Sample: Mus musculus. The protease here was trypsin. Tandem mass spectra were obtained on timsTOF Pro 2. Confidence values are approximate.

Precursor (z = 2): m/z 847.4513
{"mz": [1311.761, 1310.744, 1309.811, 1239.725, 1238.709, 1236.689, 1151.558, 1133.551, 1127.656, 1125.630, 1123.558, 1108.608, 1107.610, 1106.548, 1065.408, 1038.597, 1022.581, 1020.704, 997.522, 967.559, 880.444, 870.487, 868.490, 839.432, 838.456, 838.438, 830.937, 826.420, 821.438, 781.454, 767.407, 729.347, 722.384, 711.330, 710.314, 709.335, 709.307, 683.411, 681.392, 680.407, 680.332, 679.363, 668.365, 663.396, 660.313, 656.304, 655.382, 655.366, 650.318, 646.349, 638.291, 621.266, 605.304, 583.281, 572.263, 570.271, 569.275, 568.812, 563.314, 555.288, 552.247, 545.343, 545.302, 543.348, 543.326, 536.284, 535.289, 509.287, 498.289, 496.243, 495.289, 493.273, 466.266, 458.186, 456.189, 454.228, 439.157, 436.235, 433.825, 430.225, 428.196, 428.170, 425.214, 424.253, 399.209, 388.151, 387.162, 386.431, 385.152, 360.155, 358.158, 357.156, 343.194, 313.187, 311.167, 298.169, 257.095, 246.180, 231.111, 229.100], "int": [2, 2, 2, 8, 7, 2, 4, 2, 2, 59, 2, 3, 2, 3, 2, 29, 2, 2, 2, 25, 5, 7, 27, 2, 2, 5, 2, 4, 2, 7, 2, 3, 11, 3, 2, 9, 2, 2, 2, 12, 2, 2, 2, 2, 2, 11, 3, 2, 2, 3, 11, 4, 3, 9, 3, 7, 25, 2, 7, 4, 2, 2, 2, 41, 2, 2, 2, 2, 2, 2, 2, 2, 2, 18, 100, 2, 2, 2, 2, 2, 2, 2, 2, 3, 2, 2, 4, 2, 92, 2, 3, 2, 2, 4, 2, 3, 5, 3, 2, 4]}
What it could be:
#1 C(pyrocam)LQALSAVSTHPSIVK (0.75)
Observed mass: 1692.888 Da
Peaks accounted for:
  456.189 b4
  385.152 b3
  1125.630 y11
  543.348 y5
  1038.597 y10
  868.490 y8
  967.559 y9
  569.275 b5
  680.407 y6
  638.291 b6-H2O
  656.304 b6
  709.335 b7-H2O
  1238.709 y12
  563.314 y11++
  781.454 y7
  257.095 b2
  838.438 precursor-H2O++
  229.100 a2
  1151.558 b11
  826.420 b8
  313.187 internal-LQA
  655.382 y13++
  246.180 y2
  1108.608 y11-NH3
  357.156 a3
  1123.558 a11
  1107.610 y11-H2O
  439.157 b4-NH3
  1133.551 b11-H2O
  710.314 b7-NH3
  663.396 y6-NH3
  428.196 a4
  425.214 internal-VSTH
  552.247 b5-NH3